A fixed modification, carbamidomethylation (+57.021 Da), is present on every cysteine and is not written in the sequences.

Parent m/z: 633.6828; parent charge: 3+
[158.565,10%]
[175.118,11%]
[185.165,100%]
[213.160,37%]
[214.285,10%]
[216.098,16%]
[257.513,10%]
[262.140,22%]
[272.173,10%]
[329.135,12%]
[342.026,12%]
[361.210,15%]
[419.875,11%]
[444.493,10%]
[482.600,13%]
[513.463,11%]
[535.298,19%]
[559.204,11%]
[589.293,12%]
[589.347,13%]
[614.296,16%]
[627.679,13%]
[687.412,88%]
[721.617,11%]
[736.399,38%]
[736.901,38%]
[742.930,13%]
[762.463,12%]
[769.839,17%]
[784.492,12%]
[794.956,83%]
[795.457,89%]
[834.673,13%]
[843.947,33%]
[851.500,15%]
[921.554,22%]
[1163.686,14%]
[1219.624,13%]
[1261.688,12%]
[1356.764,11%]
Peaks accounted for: 262.14 = y2 +DK; 361.21 = y3 +V; 736.40 = y12++; 843.95 = y14++ +SQ; 213.16 = b2 +VI; 784.49 = y7-H3PO4; 921.55 = y8-H3PO4; 1163.69 = y10-H3PO4; 687.41 = y12-H3PO4++; 794.96 = y14-H3PO4++; 851.50 = y15-H3PO4++; 185.17 = a2; 627.68 = precursor-H2O+++; 216.10 = internal SQ; 736.90 = y12++ 13C; 795.46 = y14-H3PO4++ 13C
Top candidate: VISQPIELHKLS(+79.97)IVDK, probability 99%
PTMs: phosphorylation on S12
Chemical formula: C83H144N21O27P
Mass error: -0.7 ppm
Share of listed intensity explained: 69%
Bonds covered: 4 of 15
Residues the ladder does not order: V1-I2, S3-Q4, P5-I13, D15-K16

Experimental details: Species listed for the study: Saccharomyces cerevisiae and Homo sapiens. The spectra were recorded on Orbitrap Fusion Lumos.